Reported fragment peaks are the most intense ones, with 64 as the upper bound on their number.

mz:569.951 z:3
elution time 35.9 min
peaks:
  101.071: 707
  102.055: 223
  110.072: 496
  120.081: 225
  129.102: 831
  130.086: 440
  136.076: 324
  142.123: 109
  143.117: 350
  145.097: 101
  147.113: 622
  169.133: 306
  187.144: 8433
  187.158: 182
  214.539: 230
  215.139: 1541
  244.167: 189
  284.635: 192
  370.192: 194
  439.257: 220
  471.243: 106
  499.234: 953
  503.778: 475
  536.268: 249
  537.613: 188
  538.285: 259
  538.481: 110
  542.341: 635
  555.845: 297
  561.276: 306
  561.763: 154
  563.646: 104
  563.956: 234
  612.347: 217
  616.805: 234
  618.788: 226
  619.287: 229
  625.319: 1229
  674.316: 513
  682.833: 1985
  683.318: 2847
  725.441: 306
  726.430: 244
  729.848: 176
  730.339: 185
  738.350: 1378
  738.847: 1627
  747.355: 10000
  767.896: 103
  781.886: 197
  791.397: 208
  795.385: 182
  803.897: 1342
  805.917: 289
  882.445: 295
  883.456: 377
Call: TLEDNEERMSRLSK (99%)
Mods: none
Protein: Glutamate decarboxylase 2 (Gad2, P48320)
Taxon: Mus musculus
Stretches of unproven order: N5-E6, R8-S13
Peak identities: y12(2+) 747.36, a2 187.14, y11(2+) 682.83, y12-17(2+) 738.85, b2 215.14, y12-18(2+) 738.35, y13(2+) 803.90, y10(2+) 625.32, y1-18 129.10, y1 147.11, y11-17(2+) 674.32, y8(2+) 503.78, y1-17 130.09, y13(3+) 536.27, y10-17(2+) 616.81, imm. E 102.06, y7(2+) 439.26, y13-17(2+) 795.39

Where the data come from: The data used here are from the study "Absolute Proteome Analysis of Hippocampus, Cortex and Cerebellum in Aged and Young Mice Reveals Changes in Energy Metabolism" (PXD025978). The sample under study is from Mus musculus. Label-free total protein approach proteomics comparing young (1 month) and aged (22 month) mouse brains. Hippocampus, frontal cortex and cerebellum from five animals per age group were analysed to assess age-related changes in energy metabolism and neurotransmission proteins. Recorded for this sample: strain: C57BL/10J; extract: SDS lysate, MED FASP LysC and trypsin digest. For digestion, trypsin was used. Spectra were acquired by HCD fragmentation; the instrument was Q Exactive HF.